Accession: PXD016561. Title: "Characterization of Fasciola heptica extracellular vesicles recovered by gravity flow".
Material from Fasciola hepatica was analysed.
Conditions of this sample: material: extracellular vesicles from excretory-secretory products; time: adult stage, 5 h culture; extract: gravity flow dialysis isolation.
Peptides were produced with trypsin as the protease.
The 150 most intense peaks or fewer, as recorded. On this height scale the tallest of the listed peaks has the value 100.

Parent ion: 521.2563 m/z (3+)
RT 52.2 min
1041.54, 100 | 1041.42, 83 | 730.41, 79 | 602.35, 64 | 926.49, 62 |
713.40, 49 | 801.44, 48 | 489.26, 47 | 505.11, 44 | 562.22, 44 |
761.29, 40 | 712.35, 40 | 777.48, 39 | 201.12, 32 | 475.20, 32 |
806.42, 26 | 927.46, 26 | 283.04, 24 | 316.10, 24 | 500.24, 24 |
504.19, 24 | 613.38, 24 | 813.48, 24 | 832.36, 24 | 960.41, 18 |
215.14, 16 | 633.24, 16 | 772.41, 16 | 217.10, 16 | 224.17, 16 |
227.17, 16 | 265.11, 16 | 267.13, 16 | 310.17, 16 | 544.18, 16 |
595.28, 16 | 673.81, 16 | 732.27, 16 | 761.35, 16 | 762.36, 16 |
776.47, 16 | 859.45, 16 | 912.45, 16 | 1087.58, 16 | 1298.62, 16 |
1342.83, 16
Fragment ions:
y5 489.26
y6 602.35
y7 730.41
y8 801.44
y11 1087.58
b5 562.22
b8 832.36
b9 960.41
y7-NH3 713.40
Likeliest peptide: VEDMSAQAQIAAAEK
Estimated confidence: fairly high
PTMs: none | Monoisotopic mass: 1560.7454 Da | Precursor error: +1.1 ppm | Intensity explained: 28% | Backbone bonds with an ion: 6 of 14 | Organism: Fasciola hepatica | Precursor neutral mass: 1560.747 Da